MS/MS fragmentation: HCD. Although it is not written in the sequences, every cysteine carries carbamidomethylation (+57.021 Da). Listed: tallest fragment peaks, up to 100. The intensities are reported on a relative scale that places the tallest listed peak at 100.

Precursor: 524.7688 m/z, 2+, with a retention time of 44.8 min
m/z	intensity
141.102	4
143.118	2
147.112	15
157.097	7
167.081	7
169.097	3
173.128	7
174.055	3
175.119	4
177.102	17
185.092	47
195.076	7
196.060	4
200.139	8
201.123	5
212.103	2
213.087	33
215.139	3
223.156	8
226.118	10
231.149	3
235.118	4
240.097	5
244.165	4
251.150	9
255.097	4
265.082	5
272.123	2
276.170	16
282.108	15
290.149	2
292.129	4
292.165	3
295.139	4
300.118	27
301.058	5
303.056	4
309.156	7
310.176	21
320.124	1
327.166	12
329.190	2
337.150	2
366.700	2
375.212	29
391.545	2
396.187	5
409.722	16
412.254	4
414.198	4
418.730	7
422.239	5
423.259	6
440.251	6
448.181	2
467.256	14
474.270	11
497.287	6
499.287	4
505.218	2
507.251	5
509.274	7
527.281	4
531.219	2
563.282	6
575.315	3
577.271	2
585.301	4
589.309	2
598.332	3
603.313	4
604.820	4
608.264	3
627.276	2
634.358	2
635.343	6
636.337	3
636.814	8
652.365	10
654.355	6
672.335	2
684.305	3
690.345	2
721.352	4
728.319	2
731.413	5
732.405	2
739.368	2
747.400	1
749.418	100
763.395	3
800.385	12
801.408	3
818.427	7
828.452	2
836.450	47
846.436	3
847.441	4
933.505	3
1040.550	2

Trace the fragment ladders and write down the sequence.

The precursor at m/z 524.7688 with charge 2+ has a neutral mass of 1047.523 Da.

y ions in order from the C-terminus, measured from water plus a proton (19.018):
y1 147.112: +128.094 = K
y2 310.176: +163.064 = Y
y3 423.259: +113.083 = L/I
y5 652.365: +229.106 = a gap that may be Q + T (this step gives no order)
y6 749.418: +97.053 = P
y7 836.450: +87.032 = S
y8 933.505: +97.055 = P
What remains between the final y ion and the whole peptide (MH+)? 115.03 = D

b series, N-terminal residue first, counted from a proton (1.007):
b2 213.087: +212.080 = a gap that may be D + P (this step gives no order)
b3 300.118: +87.031 = S

The steps fix DPSP(229.106 Da)LYK, where a mass stands for residues that they leave open. L = Leu or Ile.

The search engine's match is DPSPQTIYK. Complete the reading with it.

229.106 Da is QT, whose residues add up to 229.106.
Calculated mass 1047.524 Da; observed 1047.523 Da.

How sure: 0.99
Peak assignments:
147.112  y_1
185.092  a_2
195.076  b_2-H2O
213.087  b_2
215.139  internal TI
226.118  internal PQ
272.123  a_3
282.108  b_3-H2O
292.165  y_2-H2O
300.118  b_3
309.156  internal PQT-H2O
310.176  y_2
327.166  internal PQT
366.700  y_6-NH3++
375.212  y_6++
409.722  y_7-H2O++
414.198  internal SPQT
418.730  y_7++
423.259  y_3
440.251  internal PQTI
467.256  y_8++
603.313  internal PQTIY
608.264  b_6-H2O
634.358  y_5-H2O
635.343  y_5-NH3
652.365  y_5
721.352  b_7-H2O
731.413  y_6-H2O
749.418  y_6
836.450  y_7
933.505  y_8